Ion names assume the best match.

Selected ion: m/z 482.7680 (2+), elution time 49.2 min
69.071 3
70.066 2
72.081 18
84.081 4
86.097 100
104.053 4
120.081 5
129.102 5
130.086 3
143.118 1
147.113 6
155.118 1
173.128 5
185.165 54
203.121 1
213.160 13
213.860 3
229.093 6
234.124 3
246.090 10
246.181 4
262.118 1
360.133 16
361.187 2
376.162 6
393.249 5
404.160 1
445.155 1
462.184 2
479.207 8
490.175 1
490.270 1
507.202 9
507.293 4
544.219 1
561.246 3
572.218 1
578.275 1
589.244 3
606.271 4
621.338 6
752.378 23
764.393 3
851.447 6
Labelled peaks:
86.097,immonium L/I
185.165,a2
752.378,y6
72.081,immonium V
360.133,int MNN
213.160,b2
246.090,int MN
507.202,int MNNF
376.162,int NNF
229.093,int NN
851.447,y7
621.338,y5
147.113,y1
129.102,y1-18
120.081,immonium F
393.249,y3
104.053,immonium M
246.181,y2
507.293,y4
84.081,immonium K-17
234.124,int NF-28
130.086,y1-17
361.187,int NFV
262.118,int NF
490.270,y4-17
Best candidate: IVMNNFVK [0.99]
Theoretical neutral mass: 963.5212 Da | Error: +0.3 ppm | Bonds covered: 7 of 7 | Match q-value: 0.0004 | Taxon: Dreissena polymorpha | Observed mass: 963.521 Da | Order taken from the database: none

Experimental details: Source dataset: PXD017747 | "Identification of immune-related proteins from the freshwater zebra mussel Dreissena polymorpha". This one is from Dreissena polymorpha. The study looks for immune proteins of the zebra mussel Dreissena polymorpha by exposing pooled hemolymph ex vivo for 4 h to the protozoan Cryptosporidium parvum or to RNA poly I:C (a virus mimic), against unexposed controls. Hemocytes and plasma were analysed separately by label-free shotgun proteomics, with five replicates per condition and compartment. Digestion enzyme: trypsin. Tandem mass spectra were obtained on Q Exactive HF.